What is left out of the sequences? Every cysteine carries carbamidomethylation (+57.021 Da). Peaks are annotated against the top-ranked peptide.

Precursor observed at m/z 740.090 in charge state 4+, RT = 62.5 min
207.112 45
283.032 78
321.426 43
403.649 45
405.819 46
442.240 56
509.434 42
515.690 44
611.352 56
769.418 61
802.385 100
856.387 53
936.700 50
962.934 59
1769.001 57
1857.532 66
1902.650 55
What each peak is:
| m/z | ion |
|---|---|
| 802.385 | y7 |
| 856.387 | y16^2 |
| 611.352 | b7 |
| 769.418 | b9 +AS |
Peptide call: TGGKPVAASM(ox)CIGPEGDMHGVSPAECAVR (prob. 50%) or TGGKPVAASMCIGPEGDM(ox)HGVSPAECAVR (prob. 10%)
Same sequence; the site is what is uncertain.
Precursor neutral mass: 2956.331 Da

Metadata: The sample material stems from Sparus aurata. The sample: material: liver; trial: net handling; time: 45 days. Protease used: trypsin. MS instrument: Q Exactive.